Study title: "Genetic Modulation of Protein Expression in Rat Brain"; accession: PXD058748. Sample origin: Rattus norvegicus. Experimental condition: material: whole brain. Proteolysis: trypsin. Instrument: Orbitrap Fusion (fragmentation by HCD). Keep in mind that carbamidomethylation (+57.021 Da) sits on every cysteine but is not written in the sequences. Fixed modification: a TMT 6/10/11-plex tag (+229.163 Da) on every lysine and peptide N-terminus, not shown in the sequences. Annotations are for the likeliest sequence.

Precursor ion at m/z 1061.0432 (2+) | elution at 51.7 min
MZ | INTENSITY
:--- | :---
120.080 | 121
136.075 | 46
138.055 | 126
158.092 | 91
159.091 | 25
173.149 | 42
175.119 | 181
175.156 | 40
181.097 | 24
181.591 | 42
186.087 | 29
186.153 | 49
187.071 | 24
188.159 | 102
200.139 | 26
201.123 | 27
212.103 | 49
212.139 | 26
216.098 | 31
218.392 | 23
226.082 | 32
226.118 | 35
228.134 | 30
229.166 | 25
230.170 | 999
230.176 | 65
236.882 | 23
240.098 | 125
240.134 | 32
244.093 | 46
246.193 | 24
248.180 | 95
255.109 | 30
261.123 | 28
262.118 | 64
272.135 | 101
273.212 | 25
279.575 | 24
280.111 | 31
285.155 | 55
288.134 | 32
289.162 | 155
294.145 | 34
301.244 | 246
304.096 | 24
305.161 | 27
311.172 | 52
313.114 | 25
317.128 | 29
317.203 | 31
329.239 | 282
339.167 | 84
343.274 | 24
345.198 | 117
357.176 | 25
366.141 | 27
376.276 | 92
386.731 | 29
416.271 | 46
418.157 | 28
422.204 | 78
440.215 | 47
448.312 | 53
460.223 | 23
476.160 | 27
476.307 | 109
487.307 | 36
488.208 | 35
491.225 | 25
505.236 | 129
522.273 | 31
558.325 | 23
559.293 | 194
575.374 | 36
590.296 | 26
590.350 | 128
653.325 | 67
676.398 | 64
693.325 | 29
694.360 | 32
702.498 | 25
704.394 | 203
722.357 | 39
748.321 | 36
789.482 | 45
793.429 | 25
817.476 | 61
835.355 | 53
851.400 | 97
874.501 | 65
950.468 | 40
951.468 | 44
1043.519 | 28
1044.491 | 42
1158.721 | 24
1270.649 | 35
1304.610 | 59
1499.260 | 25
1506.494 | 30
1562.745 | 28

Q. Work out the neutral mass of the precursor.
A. 2120.072 Da, found by subtracting 1.00728 from the m/z and multiplying the difference by 2.

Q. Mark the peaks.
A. 120.080 immonium F; 158.092 y1-NH3; 175.119 y1; 230.170 whole tag; 244.093 internal-GAD; 272.135 y2-NH3; 285.155 internal-NIG; 289.162 y2; 301.244 a1; 329.239 b1; 357.176 internal-IGAD; 448.312 a2; 476.307 b2; 488.208 y4-NH3; 505.236 y4; 590.350 b3; 676.398 a4; 704.394 b4; 748.321 y7; 789.482 a5; 817.476 b5; 835.355 y8; 874.501 b6; 1044.491 y10-NH3; 1304.610 y13

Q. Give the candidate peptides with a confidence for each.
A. VFNNIGADLLSGGESENR
Conf.: 0.99

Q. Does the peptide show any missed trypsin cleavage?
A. No site was missed.

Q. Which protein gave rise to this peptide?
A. SCY1-like protein 2 (Scyl2, A0A0G2JVC2), residues 652 to 669.